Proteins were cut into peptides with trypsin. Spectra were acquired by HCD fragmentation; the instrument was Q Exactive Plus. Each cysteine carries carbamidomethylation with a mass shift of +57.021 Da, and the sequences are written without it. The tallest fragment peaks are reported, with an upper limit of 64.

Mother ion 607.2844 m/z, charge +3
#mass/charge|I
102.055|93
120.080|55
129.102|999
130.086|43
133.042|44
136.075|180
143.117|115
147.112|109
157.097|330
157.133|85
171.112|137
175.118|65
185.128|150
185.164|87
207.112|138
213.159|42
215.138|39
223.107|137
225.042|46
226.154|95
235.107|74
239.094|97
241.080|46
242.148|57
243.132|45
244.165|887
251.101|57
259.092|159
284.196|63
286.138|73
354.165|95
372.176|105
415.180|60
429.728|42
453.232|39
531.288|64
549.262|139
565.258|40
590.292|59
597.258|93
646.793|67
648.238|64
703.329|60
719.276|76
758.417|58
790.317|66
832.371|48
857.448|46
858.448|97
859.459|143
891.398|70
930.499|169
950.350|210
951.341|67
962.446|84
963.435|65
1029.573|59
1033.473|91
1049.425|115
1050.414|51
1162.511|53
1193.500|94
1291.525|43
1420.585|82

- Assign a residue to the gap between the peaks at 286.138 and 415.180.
  Observed 129.042, residue mass 129.043, matched to glutamate (E).

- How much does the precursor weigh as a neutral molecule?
  The m/z less the proton mass (1.00728), all multiplied by 3, is 1818.831 Da.

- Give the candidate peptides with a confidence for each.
  GVEELVCAASSDDKDPK [very high, 99%]

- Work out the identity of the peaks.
  129.102,a2
244.165,y2
157.097,b2
259.092,internal EE
147.112,y1
372.176,internal EEL
226.154,y2-H2O
354.165,internal EEL-H2O
1193.500,y11
597.258,y11++
102.055,imm. E
1033.473,y10
185.164,internal LV-CO
962.446,y9
286.138,b3
891.398,y8
646.793,y12++
703.329,y13++
415.180,b4
832.371,y15++
241.080,internal EE-H2O
243.132,internal EL
133.042,imm. C(cam)
130.086,y1-NH3
213.159,internal LV
215.138,internal EL-CO
Another precursor seems to contribute: LAVATNLEQVR, charge 2, m/z 607.35; its peaks: y1 175.118, b2 185.128, b3 284.196, y4 531.288, y6 758.417, y7 859.459, y8 930.499